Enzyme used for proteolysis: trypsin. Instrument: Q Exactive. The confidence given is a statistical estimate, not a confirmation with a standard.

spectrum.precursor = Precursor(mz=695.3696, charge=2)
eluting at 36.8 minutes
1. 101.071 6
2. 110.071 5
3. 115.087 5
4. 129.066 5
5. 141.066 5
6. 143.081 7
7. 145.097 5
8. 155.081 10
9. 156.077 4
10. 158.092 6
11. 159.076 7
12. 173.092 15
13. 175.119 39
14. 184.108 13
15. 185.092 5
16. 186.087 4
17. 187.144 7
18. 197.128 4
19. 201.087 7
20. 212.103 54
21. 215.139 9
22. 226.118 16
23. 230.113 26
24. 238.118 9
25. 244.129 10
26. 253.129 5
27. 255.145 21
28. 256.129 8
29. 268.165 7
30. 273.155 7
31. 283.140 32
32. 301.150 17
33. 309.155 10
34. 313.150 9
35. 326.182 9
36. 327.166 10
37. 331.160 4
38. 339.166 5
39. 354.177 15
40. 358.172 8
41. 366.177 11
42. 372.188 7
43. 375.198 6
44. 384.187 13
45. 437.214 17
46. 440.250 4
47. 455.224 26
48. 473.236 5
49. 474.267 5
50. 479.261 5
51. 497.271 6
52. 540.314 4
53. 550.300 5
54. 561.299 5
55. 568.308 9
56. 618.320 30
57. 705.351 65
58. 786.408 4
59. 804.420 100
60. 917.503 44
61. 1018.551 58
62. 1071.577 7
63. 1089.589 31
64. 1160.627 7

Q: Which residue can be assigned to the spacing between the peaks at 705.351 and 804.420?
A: gap=99.069; residue=valine (V); residue mass=99.068

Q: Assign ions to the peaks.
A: 175.119 = y1, 375.198 = y3, 474.267 = y4, 561.299 = y5, 618.320 = y6, 705.351 = y7, 804.420 = y8, 917.503 = y9, 1018.551 = y10, 1089.589 = y11, 1160.627 = y12, 129.066 = b2, 230.113 = b3, 301.150 = b4, 372.188 = b5, 473.236 = b6, 158.092 = y1-NH3, 358.172 = y3-NH3, 786.408 = y8-H2O, 1071.577 = y11-H2O, 212.103 = b3-H2O, 283.140 = b4-H2O, 354.177 = b5-H2O, 455.224 = b6-H2O, 568.308 = b7-H2O, 101.071 = a2, 273.155 = a4, 115.087 = int AA-CO, 141.066 = int GT-H2O, 143.081 = int AA, 145.097 = int TA-CO, 155.081 = int TA-H2O, 159.076 = int GT, 173.092 = int TA, 187.144 = int TI-CO, 197.128 = int TI-H2O, 201.087 = int AE, 215.139 = int TI, 226.118 = int TAA-H2O, 244.129 = int TAA, 331.160 = int VSGS

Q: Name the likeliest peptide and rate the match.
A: AGTAATIVSGSVAER, 99%

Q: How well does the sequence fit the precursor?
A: Theoretical m/z 695.3703; mass error -0.9 ppm.

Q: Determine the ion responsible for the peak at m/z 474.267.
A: m/z 474.267, ion y4, the last 4 residues (VAER), charge 1+.